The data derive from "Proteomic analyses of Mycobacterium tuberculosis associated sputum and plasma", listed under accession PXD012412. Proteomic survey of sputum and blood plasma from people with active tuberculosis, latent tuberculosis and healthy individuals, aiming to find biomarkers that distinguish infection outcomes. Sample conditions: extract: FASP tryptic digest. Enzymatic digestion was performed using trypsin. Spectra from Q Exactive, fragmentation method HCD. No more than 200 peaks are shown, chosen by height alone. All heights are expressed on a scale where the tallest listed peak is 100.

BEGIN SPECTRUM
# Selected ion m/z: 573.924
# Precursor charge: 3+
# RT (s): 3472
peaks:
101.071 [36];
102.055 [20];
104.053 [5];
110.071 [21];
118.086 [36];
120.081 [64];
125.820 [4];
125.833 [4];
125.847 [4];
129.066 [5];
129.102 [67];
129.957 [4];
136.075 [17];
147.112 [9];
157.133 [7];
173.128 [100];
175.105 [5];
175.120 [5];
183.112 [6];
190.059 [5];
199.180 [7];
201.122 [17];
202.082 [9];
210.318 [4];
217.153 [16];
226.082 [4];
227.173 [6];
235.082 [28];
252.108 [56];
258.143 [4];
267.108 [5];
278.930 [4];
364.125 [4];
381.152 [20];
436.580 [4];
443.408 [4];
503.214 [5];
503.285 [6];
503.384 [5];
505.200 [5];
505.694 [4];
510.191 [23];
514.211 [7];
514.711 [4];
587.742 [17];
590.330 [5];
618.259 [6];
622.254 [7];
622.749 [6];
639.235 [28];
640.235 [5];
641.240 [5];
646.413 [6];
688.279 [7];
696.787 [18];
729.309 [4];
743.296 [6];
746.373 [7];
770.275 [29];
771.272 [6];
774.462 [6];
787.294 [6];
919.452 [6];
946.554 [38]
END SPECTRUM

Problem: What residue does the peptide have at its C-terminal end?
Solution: Valine, symbol V.

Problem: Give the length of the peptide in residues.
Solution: Peptide length = 14 residues.

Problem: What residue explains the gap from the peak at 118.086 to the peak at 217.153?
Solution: For a gap of 99.067, the match is valine (V), with residue mass 99.068.

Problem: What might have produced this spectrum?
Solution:
#1 NHEEEMKEFSNQVV [almost certain]

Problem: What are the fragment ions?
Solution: Q immonium (101.071), E immonium (102.055), M immonium (104.053), H immonium (110.071), y1 (118.086), F immonium (120.081), internal-SN (202.082), y2 (217.153), b2-NH3 (235.082), b2 (252.108), internal-KE (258.143), internal-HE (267.108), b3-NH3 (364.125), b3 (381.152), b8-H2O^2 (505.200), b8-NH3^2 (505.694), b4 (510.191), b8^2 (514.211), b8^2+i (514.711), b9^2 (587.742), b10-H2O^2 (622.254), b5 (639.235), b5+i (640.235), b11^2 (688.279), b12-H2O^2 (743.296), b6 (770.275), b6+i (771.272)